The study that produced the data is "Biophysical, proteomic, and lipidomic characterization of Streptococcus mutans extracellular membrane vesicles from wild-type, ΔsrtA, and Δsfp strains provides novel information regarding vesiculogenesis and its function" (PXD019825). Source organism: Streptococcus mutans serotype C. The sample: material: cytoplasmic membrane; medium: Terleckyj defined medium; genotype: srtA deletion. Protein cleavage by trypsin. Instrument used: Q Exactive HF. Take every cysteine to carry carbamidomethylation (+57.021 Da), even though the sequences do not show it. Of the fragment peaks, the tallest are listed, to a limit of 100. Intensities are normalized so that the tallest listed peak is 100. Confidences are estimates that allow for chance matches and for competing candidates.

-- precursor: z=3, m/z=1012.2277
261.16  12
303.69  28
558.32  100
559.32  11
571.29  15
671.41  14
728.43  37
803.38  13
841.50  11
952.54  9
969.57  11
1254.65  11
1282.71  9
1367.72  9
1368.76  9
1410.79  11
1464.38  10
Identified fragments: 261.16 (y3) | 558.32 (y6) | 571.29 (b11^2) | 671.41 (y7) | 728.43 (y8) | 803.38 (b7) | 841.50 (y9) | 952.54 (y10-NH3) | 969.57 (y10) | 1254.65 (b12) | 1282.71 (y26^2) | 1410.79 (y14)
Putative peptide: QADRFGQPVAALLGSIEAQIQLGLPSIGGK
Assignment confidence: 90%
Alternative assignments: none
PTMs: none | Chemical formula: C135H224N38O41 | Calculated mass: 3033.6611 Da | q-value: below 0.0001 | Measured neutral mass: 3033.661 Da | Residues whose order the peaks leave open: Q1-R4, F5-Q7, P8-A11, L13-I16, E17-I20, P25-I27, G28-K30